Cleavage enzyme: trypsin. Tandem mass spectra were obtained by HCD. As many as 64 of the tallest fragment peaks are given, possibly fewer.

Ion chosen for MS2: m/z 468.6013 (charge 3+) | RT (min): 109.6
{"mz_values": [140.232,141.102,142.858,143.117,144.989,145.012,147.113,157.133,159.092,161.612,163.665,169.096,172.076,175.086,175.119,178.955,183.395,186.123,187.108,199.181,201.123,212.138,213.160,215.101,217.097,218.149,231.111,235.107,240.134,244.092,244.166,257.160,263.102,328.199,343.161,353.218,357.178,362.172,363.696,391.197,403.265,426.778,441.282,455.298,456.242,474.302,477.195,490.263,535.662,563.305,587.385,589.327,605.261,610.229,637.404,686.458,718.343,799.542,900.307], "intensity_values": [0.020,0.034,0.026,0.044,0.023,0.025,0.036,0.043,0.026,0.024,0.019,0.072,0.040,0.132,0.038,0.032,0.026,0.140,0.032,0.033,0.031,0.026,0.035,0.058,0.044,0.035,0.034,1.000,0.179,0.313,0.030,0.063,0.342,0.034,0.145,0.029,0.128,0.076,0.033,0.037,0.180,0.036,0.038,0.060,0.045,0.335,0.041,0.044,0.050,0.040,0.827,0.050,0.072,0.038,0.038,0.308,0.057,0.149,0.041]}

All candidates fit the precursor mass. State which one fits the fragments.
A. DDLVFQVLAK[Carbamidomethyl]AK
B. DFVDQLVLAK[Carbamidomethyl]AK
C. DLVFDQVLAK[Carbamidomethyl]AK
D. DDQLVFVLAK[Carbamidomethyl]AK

The answer is DFVDQLVLAK[Carbamidomethyl]AK, option B.

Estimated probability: 0.85
Peaks accounted for: 235.11 [a2]; 587.39 [y5]; 263.10 [b2]; 474.30 [y4]; 244.09 [internal DQ]; 686.46 [y6]; 403.27 [y3]; 799.54 [y7]; 343.16 [internal VDQ]; 357.18 [internal DQL]; 362.17 [b3]; 605.26 [b5]; 257.16 [internal AK[Carbamidomethyl]]; 215.10 [internal VD]; 718.34 [b6]; 456.24 [internal VDQL]; 477.20 [b4]; 441.28 [internal LAK[Carbamidomethyl]A]; 147.11 [y1]; 213.16 [internal LV]; 218.15 [y2]; 328.20 [internal AK[Carbamidomethyl]A]; 187.11 [internal VD-CO]; 201.12 [y2-NH3]